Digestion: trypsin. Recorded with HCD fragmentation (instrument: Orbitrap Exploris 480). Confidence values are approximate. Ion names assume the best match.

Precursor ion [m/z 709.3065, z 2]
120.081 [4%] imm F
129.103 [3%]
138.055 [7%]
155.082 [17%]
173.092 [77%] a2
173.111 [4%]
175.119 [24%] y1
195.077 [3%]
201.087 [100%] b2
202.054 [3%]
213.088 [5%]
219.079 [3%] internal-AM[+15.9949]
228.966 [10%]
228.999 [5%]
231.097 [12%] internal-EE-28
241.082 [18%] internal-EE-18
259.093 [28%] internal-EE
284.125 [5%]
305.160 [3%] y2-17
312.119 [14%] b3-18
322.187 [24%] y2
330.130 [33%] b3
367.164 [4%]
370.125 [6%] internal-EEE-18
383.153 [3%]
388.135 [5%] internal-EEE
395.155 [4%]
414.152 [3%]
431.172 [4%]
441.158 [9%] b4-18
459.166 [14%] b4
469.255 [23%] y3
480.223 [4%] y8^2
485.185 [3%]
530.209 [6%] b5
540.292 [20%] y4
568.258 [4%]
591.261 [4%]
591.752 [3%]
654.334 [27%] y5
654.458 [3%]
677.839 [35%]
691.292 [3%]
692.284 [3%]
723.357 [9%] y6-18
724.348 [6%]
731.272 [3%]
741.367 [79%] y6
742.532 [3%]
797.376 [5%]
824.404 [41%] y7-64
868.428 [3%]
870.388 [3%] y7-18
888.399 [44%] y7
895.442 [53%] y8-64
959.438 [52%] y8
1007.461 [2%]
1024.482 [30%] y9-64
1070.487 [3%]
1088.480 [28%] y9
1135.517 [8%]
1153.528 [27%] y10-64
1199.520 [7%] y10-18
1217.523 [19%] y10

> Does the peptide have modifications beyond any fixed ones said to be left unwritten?
Yes (oxidation on M6).

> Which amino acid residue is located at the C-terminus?
R (arginine).

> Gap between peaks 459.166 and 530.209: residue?
The gap comes to 71.043. The residue that fits is alanine (A), residue mass 71.037.

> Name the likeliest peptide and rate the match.
AEEEAM[+15.9949]SNAFFR (99%)

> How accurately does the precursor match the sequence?
The mass error is +0.3 ppm, as the calculated m/z is 709.3063.

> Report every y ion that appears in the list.
y1, y2, y3, y4, y5, y6, y7, y8, y9 and y10.

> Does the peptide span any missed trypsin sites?
No site was missed.

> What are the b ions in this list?
b2, b3, b4 and b5.